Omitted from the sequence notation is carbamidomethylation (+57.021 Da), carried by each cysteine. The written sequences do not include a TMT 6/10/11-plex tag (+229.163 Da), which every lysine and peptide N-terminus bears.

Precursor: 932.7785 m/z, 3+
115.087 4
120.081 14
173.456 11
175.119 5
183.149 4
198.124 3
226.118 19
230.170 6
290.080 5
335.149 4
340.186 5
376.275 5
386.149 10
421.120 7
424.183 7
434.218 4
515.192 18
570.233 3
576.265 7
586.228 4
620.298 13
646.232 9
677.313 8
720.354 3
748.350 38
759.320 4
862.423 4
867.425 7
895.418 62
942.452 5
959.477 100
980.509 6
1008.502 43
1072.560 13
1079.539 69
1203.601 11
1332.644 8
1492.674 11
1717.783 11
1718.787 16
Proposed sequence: CGETAFIAPQCEMIPIEWVCR
Estimated probability: 0.99
Could also be: none
Modified residues: only the fixed ones
Intensity explained: 94%
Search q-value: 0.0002
From protein: Bifunctional phosphoribosylaminoimidazole carboxylase/phosphoribosylaminoimidazole succinocarboxamide synthetase (PAICS, P22234)
Organism: Homo sapiens
Explained peaks:
| m/z | ion |
|---|---|
| 175.119 | y1 +R |
| 335.149 | y2 +C |
| 434.218 | y3 +V |
| 620.298 | y4 +W |
| 862.423 | y6 +IE |
| 959.477 | y7 +P |
| 1072.560 | y8 +I |
| 1203.601 | y9 +M |
| 1332.644 | y10 +E |
| 1492.674 | y11 +C |
| 1717.783 | y13 +PQ |
| 576.265 | b3 +CGE |
| 677.313 | b4 +T |
| 748.350 | b5 +A |
| 895.418 | b6 +F |
| 1008.502 | b7 +I |
| 1079.539 | b8 +A |
| 942.452 | y7-NH3 |
| 720.354 | a5 |
| 867.425 | a6 |
| 980.509 | a7 |
| 198.124 | int. PQ-CO |
| 226.118 | int. PQ |
| 290.080 | int. CE |
| 340.186 | int. PIE |
| 386.149 | int. PQC |
| 421.120 | int. CEM |
| 515.192 | int. PQCE |
| 646.232 | int. PQCEM |
| 759.320 | int. PQCEMI |
| 120.081 | immonium F |
| 230.170 | tag ion |
| 1718.787 | y13 M+1 |

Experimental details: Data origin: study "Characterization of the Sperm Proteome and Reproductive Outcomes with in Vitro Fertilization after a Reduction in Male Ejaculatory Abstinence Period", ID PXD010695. Species sampled: Homo sapiens. Experimental condition: material: sperm from semen; clinical group: normal. Digestion protease: trypsin. For these measurements the instrument was Orbitrap Fusion and fragmentation was done by HCD.